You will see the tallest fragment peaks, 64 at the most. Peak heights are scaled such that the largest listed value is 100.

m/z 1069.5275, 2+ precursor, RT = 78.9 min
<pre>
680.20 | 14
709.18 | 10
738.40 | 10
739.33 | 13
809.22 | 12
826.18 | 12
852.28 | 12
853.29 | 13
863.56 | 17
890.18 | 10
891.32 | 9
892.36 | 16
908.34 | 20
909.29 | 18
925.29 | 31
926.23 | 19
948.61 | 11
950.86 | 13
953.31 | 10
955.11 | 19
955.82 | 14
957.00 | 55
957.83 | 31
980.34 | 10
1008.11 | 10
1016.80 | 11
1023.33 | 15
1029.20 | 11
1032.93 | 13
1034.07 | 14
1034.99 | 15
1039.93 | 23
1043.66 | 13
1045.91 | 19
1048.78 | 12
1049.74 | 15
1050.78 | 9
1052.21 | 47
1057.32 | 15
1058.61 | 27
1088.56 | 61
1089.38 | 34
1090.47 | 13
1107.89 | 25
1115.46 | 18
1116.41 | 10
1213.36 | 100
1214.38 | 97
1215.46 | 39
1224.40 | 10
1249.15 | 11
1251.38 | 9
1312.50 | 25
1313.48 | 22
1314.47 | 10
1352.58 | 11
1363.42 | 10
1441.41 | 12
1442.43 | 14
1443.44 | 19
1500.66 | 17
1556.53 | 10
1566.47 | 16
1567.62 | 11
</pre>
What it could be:
1. GPAPFNLEVPTYSFLEDNK: strong
Modifications: none; Molecular formula: C99H144N22O31; Calculated monoisotopic mass: 2137.0368 Da; Mass error: +1.7 ppm; Explained intensity: 26%; Precursor neutral mass: 2137.040 Da
Peak identities: 680.20 b7-NH3 | 809.22 b8-NH3 | 826.18 b8 | 852.28 y7 | 908.34 b9-NH3 or y15 2+ | 925.29 b9 | 926.23 b9 isotope | 957.00 y16 2+ | 1213.36 y10 | 1312.50 y11 | 1313.48 y11 isotope | 1441.41 y12

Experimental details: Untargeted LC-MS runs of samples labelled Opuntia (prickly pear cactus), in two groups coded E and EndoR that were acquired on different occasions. Cleavage enzyme: trypsin. Method used for fragmentation: CID. Fragment masses are of low resolution, good to about 0.5 m/z.